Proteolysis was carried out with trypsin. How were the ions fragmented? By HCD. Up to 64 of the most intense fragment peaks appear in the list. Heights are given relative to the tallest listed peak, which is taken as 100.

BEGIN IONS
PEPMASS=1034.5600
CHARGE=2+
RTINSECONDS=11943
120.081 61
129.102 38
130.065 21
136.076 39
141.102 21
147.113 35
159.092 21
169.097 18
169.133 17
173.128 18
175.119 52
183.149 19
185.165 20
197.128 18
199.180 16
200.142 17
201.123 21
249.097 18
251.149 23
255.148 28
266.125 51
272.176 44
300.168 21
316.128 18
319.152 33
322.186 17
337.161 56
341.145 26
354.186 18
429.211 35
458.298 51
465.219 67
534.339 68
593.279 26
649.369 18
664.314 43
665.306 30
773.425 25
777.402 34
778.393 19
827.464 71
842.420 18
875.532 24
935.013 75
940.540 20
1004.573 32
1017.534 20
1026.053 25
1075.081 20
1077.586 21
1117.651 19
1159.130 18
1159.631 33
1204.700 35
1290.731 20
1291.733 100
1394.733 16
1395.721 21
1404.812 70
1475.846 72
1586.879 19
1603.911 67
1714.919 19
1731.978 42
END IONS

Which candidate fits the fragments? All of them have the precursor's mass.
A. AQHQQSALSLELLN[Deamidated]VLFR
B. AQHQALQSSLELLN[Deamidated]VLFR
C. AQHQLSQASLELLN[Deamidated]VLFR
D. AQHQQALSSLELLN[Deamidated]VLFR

Candidate D, AQHQQALSSLELLN[Deamidated]VLFR. The counts of b and y ions that match are 15 for A, 15 for B, 13 for C and 19 for D.

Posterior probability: 99%
Marked peaks:
175.12	y1 +R
322.19	y2 +F
534.34	y4 +VL
649.37	y5 +N[Deamidated]
875.53	y7 +LL
1004.57	y8 +E
1117.65	y9 +L
1204.70	y10 +S
1291.73	y11 +S
1404.81	y12 +L
1475.85	y13 +A
1603.91	y14 +Q
1731.98	y15 +Q
935.01	y16²⁺ +H
337.16	b3 +AQH
465.22	b4 +Q
593.28	b5 +Q
664.31	b6 +A
777.40	b7 +L
1586.88	y14-NH3
1714.92	y15-NH3
319.15	b3-H2O
1026.05	precursor-NH3²⁺
173.13	internal-LS-CO
201.12	internal-LS
266.13	internal-QH
120.08	immonium F